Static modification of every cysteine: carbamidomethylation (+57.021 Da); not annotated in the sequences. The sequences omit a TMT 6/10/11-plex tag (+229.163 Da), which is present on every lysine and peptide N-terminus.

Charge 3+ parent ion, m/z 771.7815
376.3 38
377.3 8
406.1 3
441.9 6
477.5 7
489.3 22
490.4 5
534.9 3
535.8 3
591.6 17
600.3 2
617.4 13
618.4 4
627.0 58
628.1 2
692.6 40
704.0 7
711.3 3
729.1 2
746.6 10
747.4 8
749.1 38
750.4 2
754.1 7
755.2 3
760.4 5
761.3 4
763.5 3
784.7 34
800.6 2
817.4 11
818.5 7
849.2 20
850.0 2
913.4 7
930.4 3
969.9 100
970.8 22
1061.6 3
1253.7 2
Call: VATPAAAAADLAMLAEQLK, probability 90%
Modified residues: only the fixed ones | Formula: C97[13C]8H179N23[15N]2O30S | Calculated monoisotopic mass: 2312.3179 Da | Precursor error: +2.0 ppm | Share of listed intensity explained: 82% | Backbone bonds with an ion: 10 of 18 | Source protein: Ubiquitin-like modifier-activating enzyme 5 (PAPYR_6723, A0ABQ8ULP4) | Residues: 2763-2781 | Order taken from the database: V1-A9
Marked peaks:
376.3 38 y1
377.3 8 y1 M+1
406.1 3 ?
441.9 6 ?
477.5 7 b9++
489.3 22 y2
490.4 5 y2 M+1
534.9 3 b10++
535.8 3 ?
591.6 17 b11++
600.3 2 ?
617.4 13 y3
618.4 4 y3 M+1
627.0 58 b12++
628.1 2 ?
692.6 40 b13++
704.0 7 ?
711.3 3 ?
729.1 2 ?
746.6 10 y4
747.4 8 ?
749.1 38 b14++
750.4 2 ?
754.1 7 ?
755.2 3 ?
760.4 5 ?
761.3 4 ?
763.5 3 ?
784.7 34 b15++
800.6 2 ?
817.4 11 y5
818.5 7 y5 M+1
849.2 20 b16++
850.0 2 ?
913.4 7 ?
930.4 3 y6
969.9 100 b18++
970.8 22 ?
1061.6 3 y7
1253.7 2 ?

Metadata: Taxonomy: Paratrimastix pyriformis. Sample details: material: cells; tmt channels: differential centrifugation subcellular fractions (LOPIT). Peptides were generated by digestion with trypsin. Fragmentation: CID; instrument: Orbitrap Fusion. Fragment masses are of low resolution, good to about 0.5 m/z.